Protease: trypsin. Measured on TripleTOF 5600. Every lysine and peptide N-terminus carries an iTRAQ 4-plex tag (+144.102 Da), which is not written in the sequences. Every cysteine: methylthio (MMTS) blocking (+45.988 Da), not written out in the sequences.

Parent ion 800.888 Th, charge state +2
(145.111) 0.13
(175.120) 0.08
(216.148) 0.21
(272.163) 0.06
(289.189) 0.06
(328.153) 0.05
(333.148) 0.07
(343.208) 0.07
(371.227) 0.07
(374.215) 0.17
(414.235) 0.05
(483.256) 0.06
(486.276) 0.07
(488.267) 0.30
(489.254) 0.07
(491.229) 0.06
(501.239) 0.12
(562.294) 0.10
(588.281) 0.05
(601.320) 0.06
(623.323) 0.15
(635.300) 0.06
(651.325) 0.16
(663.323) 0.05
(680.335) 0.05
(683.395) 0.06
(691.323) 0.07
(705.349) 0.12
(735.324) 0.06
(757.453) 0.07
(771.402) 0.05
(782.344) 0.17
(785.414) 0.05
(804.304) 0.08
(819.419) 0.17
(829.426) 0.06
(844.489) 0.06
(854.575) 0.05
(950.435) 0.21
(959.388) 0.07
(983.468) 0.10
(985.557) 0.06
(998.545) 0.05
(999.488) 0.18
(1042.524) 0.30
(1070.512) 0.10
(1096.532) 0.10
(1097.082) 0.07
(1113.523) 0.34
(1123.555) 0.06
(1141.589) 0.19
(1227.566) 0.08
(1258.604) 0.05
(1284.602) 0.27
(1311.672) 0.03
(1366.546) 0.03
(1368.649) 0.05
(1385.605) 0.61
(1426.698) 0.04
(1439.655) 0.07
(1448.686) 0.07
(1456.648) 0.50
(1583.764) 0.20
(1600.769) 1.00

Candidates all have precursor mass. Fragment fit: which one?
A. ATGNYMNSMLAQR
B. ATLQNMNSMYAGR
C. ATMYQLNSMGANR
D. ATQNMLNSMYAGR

Which one? A, ATGNYMNSMLAQR. Series b and y, matched ions: 9 for A, 4 for B, 5 for C and 4 for D.

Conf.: 99%
Interpreted peaks: tag ion (145.11) | y_1 (175.12) | b_1 (216.15) | b_3 (374.22) | b_4 (488.27) | y_5-NH3 (601.32) | b_5 (651.33) | y_7 (819.42) | y_9 (1113.52) | b_10 (1227.57) | y_11 (1284.60) | prec (1600.77)